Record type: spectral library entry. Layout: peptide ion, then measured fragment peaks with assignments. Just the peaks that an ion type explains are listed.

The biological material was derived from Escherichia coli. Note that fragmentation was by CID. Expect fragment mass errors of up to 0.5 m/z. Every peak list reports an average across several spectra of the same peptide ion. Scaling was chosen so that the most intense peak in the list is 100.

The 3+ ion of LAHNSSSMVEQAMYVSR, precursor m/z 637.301
pico 262.20 intens. 8 y2, pico 361.30 intens. 19 y3, pico 464.30 intens. 8 b9^2, pico 492.30 intens. 7 y8^2, pico 520.00 intens. 9 b10-H2O^2,
pico 523.30 intens. 16 b5, pico 524.20 intens. 80 y4, pico 525.30 intens. 21 y4 isotope, pico 528.80 intens. 22 b10^2, pico 541.90 intens. 9 y9^2,
pico 593.00 intens. 32 b11^2, pico 610.50 intens. 25 b6, pico 655.40 intens. 100 y5, pico 656.40 intens. 36 y5 isotope, pico 693.90 intens. 29 b13^2,
pico 697.40 intens. 7 b7, pico 726.30 intens. 53 y6, pico 775.70 intens. 32 b14^2, pico 825.10 intens. 31 b15^2, pico 828.40 intens. 23 b8,
pico 829.30 intens. 9 b8 isotope, pico 854.50 intens. 29 y7, pico 855.50 intens. 12 y7 isotope, pico 868.70 intens. 9 b16^2, pico 927.40 intens. 23 b9,
pico 928.50 intens. 9 b9 isotope, pico 983.40 intens. 21 y8, pico 984.50 intens. 6 y8 isotope, pico 1056.50 intens. 9 b10
Est. probability: 0.99

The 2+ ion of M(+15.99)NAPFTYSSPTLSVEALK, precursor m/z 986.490
pico 333.30 intens. 20 b3, pico 460.30 intens. 6 y4, pico 577.20 intens. 5 b5, pico 646.40 intens. 17 y6, pico 647.30 intens. 7 y6 isotope,
pico 698.40 intens. 7 y13^2, pico 759.60 intens. 5 y7, pico 811.60 intens. 21 y15-H2O^2, pico 813.40 intens. 5 a7, pico 820.70 intens. 48 y15^2,
pico 823.40 intens. 9 b7-H2O, pico 824.40 intens. 13 b7-NH3, pico 825.40 intens. 7 b7-NH3 isotope, pico 841.30 intens. 16 b7, pico 856.20 intens. 45 y16^2,
pico 910.30 intens. 6 b8-H2O, pico 911.50 intens. 8 b8-NH3, pico 928.50 intens. 9 b8, pico 929.40 intens. 6 b8 isotope, pico 957.60 intens. 78 y9,
pico 958.60 intens. 41 y9 isotope, pico 997.30 intens. 4 b9-H2O, pico 998.40 intens. 5 b9-NH3, pico 1015.40 intens. 9 b9, pico 1016.50 intens. 4 b9 isotope,
pico 1044.60 intens. 62 y10, pico 1045.50 intens. 36 y10 isotope, pico 1131.50 intens. 99 y11, pico 1132.50 intens. 61 y11 isotope, pico 1294.60 intens. 49 y12,
pico 1295.60 intens. 32 y12 isotope, pico 1308.60 intens. 7 b12-H2O, pico 1309.50 intens. 7 b12-NH3, pico 1326.50 intens. 6 b12, pico 1327.40 intens. 6 b12 isotope,
pico 1395.60 intens. 35 y13, pico 1512.70 intens. 4 b14, pico 1513.70 intens. 4 b14 isotope, pico 1542.70 intens. 6 y14, pico 1621.90 intens. 7 y15-H2O,
pico 1639.70 intens. 100 y15, pico 1640.70 intens. 96 y15 isotope, pico 1825.80 intens. 7 b17
Est. probability: 0.99

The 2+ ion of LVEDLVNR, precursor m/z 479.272
pico 175.20 intens. 2 y1, pico 185.20 intens. 9 a2, pico 213.00 intens. 11 b2, pico 289.20 intens. 13 y2, pico 342.10 intens. 4 b3,
pico 388.20 intens. 21 y3, pico 389.20 intens. 3 y3 isotope, pico 457.10 intens. 9 b4, pico 458.00 intens. 2 b4 isotope, pico 470.40 intens. 14 prec-H2O^2,
pico 501.30 intens. 5 y4, pico 502.30 intens. 1 y4 isotope, pico 570.10 intens. 7 b5, pico 571.20 intens. 1 b5 isotope, pico 616.20 intens. 20 y5,
pico 617.20 intens. 5 y5 isotope, pico 651.20 intens. 3 b6-H2O, pico 669.20 intens. 8 b6, pico 745.30 intens. 100 y6, pico 746.30 intens. 25 y6 isotope,
pico 844.30 intens. 3 y7, pico 845.40 intens. 1 y7 isotope
Est. probability: 0.99

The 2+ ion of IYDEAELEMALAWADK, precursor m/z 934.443
pico 333.30 intens. 47 y3, pico 519.20 intens. 84 y4, pico 590.20 intens. 100 y5, pico 591.30 intens. 16 y5 isotope, pico 703.50 intens. 41 y6,
pico 704.60 intens. 10 y6 isotope, pico 774.30 intens. 23 y7, pico 775.40 intens. 10 y7 isotope, pico 834.30 intens. 31 b7, pico 877.80 intens. 15 y15^2,
pico 905.40 intens. 39 y8, pico 906.30 intens. 10 y8 isotope, pico 1034.40 intens. 39 y9, pico 1035.50 intens. 8 y9 isotope, pico 1147.40 intens. 42 y10,
pico 1148.50 intens. 14 y10 isotope, pico 1165.20 intens. 70 b10, pico 1166.20 intens. 27 b10 isotope, pico 1276.60 intens. 11 y11, pico 1278.40 intens. 56 b11,
pico 1279.40 intens. 50 b11 isotope, pico 1331.40 intens. 29 b12-H2O, pico 1347.70 intens. 41 y12, pico 1535.50 intens. 36 b13, pico 1606.60 intens. 15 b14
Est. probability: 0.99